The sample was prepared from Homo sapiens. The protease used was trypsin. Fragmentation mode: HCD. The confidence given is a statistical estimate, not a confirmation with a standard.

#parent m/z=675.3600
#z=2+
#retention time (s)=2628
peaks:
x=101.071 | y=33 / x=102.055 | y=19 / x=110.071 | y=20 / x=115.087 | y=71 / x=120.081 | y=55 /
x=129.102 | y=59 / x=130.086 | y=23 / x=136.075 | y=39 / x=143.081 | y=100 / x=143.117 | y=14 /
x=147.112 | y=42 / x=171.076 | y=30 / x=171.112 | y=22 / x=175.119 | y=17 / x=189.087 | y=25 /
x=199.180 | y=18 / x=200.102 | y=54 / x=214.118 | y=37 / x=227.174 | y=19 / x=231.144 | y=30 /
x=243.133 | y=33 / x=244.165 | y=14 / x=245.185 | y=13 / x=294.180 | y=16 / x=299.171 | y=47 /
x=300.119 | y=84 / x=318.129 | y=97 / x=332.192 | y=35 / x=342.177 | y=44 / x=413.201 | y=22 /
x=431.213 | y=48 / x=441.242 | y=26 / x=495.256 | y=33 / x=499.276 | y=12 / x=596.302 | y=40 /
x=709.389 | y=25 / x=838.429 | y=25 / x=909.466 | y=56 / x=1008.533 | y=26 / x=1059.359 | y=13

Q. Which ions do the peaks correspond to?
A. y1 = 147.112, y3 = 332.192, y4 = 495.256, y5 = 596.302, y6 = 709.389, y7 = 838.429, y8 = 909.466, y9 = 1008.533, b1 = 143.081, b2 = 214.118, b3 = 342.177, b4 = 441.242, y1-H2O = 129.102, y1-NH3 = 130.086, a1 = 115.087, internal VA-CO = 143.117, internal VA = 171.112, internal AQ = 200.102, internal EI = 243.133, internal AQV = 299.171, imm Q = 101.071, imm E = 102.055, imm Y = 136.075

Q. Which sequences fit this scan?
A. [+43.0058]-VAQVAEITYGQK
Est. probability: 0.99

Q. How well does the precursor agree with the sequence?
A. Calc. m/z 675.3566, error +5.0 ppm.

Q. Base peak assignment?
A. m/z: 143.081 | Ion: b1 | Description: the first residue (V), charge 1+

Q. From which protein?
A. Erlin-2 (ERLIN2, O94905), residues 221 to 232.